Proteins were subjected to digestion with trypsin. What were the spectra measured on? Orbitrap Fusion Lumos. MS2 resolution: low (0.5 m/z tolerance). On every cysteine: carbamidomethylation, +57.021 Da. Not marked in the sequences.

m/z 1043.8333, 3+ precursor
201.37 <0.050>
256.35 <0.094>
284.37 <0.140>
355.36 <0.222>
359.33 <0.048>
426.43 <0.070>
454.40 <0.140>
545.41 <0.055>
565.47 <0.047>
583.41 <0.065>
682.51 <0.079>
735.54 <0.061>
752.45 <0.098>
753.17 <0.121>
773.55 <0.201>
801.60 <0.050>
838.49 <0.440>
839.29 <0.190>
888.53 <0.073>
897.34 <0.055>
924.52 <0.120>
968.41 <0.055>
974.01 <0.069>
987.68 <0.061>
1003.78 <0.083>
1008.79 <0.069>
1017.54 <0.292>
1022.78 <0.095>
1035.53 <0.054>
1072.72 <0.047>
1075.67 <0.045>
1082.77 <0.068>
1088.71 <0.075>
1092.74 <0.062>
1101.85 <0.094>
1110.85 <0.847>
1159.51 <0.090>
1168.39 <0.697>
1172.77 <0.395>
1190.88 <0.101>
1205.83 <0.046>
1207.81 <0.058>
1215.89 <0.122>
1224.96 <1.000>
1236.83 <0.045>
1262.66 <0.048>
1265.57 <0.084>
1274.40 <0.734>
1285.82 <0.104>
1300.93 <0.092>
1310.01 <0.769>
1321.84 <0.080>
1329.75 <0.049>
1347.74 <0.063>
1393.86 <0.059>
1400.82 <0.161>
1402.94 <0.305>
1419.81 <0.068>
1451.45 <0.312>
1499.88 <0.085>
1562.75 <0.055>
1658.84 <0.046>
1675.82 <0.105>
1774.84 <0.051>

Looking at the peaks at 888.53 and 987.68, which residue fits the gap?
Observed difference: 99.15. Matching residue: valine (V). Residue mass: 99.07.

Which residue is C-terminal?
Arginine (R)

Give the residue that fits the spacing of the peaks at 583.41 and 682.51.
The separation is 99.10, consistent with valine (V) at residue mass 99.07.

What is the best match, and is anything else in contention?
EVPWAVIDGESVGDGDRQMTVDVEEQLR (confidence 0.99)

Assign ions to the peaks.
y4 = 545.41, b5 = 583.41, b6 = 682.51, y12 2+ = 752.45, y6 = 773.55, y14 2+ = 838.49, y7 = 888.53, y16 2+ = 924.52, y17 2+ = 974.01, y8 = 987.68, y18 2+ = 1017.54, y9 = 1088.71, y20-H2O 2+ or y20-NH3 2+ = 1101.85, y20 2+ = 1110.85, y21-NH3 2+ or y21-H2O 2+ = 1159.51, y21 2+ = 1168.39, y22-H2O 2+ or y22-NH3 2+ = 1215.89, y22 2+ = 1224.96, y23 2+ = 1274.40, y24-H2O 2+ or y24-NH3 2+ = 1300.93, y24 2+ = 1310.01, y11-H2O = 1329.75, y11 = 1347.74, y25-H2O 2+ = 1393.86, y25 2+ = 1402.94, y26 2+ = 1451.45, y14-NH3 = 1658.84, y14 = 1675.82

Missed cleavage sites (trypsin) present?
Missed cleavage count: 1; located after R17.

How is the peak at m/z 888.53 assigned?
m/z 888.53 is y7: the last 7 residues (DVEEQLR), charge 1+.

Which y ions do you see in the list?
y4, y6, y7, y8, y9, y11, y12, y14, y16, y17, y18, y20, y21, y22, y23, y24, y25 and y26.